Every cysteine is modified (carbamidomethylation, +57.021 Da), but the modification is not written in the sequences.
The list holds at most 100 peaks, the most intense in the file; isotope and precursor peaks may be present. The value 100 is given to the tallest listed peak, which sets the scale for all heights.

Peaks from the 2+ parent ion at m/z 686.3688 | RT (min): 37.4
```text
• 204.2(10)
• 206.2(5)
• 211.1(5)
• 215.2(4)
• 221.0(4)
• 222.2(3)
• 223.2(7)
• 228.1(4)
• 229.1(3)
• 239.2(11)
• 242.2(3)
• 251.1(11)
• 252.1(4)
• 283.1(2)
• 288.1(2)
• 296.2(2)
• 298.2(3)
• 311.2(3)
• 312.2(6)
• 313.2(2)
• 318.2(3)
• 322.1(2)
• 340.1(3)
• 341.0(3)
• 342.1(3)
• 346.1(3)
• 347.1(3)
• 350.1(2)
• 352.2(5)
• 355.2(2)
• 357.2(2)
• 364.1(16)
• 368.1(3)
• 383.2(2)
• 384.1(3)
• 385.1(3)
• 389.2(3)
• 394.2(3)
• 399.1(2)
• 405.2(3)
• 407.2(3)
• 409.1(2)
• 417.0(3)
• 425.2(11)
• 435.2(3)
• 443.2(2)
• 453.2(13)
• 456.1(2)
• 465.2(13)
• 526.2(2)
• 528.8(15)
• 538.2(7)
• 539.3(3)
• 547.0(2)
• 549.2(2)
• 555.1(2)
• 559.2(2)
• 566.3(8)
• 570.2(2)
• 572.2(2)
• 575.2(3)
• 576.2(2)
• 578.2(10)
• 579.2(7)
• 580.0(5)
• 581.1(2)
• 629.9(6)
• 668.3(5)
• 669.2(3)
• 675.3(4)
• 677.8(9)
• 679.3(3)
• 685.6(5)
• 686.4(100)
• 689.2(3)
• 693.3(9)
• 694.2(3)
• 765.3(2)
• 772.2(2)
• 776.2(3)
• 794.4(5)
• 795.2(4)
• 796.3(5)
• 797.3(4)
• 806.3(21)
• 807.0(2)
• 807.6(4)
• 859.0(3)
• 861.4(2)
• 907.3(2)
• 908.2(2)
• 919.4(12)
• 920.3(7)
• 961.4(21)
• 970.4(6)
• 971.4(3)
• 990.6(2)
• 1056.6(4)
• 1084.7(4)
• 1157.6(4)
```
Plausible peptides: {"LTTHILDLTCGK": "99%"}
PTMs: only the fixed ones
Molecular formula: C59H102N16O19S
Monoisotopic mass: 1370.7228 Da
Error: +0.2 ppm
Protein match: 5-hydroxyisourate hydrolase (pucM, O32142)
Position in protein: 4-15
Peak annotations: 204.2 is y2, 215.2 is b2, 288.1 is a3, 298.2 is b3-H2O, 346.1 is y3-H2O, 364.1 is y3, 425.2 is a4, 435.2 is b4-H2O, 453.2 is b4, 465.2 is y4, 528.8 is y9^2+, 566.3 is b5, 578.2 is y5, 629.9 is y11^2+, 675.3 is y6-H2O, 677.8 is p-H2O^2+, 679.3 is b6, 693.3 is y6, 694.2 is y6 M+1, 794.4 is b7, 806.3 is y7, 919.4 is y8, 920.3 is y8 M+1, 1056.6 is y9, 1157.6 is y10

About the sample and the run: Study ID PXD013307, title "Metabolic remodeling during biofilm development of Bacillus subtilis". The specimen is from Bacillus subtilis subsp. subtilis NCIB 3610 = ATCC 6051 = DSM 10. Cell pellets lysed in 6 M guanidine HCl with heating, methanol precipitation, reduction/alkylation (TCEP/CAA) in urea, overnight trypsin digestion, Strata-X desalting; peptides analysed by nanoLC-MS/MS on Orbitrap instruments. Recorded for this sample: strain: NCIB 3610; material: pellicle biofilm cells; time: 28 h. The digesting enzyme was trypsin. Fragmentation type: HCD. Fragment m/z values are accurate only to about 0.5.